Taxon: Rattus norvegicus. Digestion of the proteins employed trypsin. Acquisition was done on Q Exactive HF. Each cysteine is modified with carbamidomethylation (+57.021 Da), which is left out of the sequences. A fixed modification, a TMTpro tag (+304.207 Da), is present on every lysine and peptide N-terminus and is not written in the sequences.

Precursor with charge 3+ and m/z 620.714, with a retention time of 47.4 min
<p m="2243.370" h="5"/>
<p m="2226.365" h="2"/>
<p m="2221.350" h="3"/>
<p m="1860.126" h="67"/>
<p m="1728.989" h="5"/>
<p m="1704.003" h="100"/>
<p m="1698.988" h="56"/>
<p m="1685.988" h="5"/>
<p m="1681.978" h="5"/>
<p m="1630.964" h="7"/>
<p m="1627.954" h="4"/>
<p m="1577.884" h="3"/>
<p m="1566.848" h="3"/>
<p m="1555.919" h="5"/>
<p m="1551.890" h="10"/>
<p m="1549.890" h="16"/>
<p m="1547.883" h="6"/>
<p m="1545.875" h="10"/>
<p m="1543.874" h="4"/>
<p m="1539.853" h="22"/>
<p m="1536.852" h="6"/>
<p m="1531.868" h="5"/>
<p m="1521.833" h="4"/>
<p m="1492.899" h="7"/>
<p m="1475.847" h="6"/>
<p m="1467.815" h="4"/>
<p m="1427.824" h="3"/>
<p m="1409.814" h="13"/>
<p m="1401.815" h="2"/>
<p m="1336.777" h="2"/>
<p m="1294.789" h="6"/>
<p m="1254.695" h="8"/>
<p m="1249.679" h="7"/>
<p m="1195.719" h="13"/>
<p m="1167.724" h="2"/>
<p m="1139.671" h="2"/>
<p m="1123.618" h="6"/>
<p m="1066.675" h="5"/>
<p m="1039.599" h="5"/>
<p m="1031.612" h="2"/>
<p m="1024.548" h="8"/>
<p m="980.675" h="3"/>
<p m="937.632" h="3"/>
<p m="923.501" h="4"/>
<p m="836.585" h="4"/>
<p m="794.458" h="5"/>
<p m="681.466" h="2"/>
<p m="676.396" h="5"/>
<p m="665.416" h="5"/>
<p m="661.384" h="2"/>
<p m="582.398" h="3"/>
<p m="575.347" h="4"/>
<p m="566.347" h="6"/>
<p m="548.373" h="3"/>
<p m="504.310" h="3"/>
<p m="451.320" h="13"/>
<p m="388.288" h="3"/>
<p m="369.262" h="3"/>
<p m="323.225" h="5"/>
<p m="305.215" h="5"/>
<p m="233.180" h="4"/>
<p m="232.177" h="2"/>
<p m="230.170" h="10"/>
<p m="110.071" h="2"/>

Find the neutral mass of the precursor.
M = (m/z − 1.00728) × 3 = 1859.120 Da.

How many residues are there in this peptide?
8 amino acid residues.

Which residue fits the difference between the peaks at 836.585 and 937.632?
The match is threonine (T): gap 101.047, residue mass 101.048.

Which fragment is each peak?
305.22 (whole tag), 369.26 (b1^2), 451.32 (y1), 566.35 (y2), 665.42 (y3), 794.46 (y4), 836.59 (b2), 923.50 (y5), 937.63 (b3), 1024.55 (y6), 1066.68 (b4), 1123.62 (y7), 1167.72 (a5), 1195.72 (b5), 1294.79 (b6), 1409.81 (b7), 1860.13 (parent)

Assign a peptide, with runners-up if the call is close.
{"KVTEEVDK": "99%"}

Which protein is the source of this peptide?
Dystonin (Dst, A0A8I5ZQD4), residues 6430 to 6437 (other genes whose proteins hold it: 1).

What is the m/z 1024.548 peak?
The signal at m/z 1024.548 corresponds to y6, namely the last 6 residues (TEEVDK), charge 1+.

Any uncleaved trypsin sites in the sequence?
The missed-cleavage count is 1, with no cut after K1.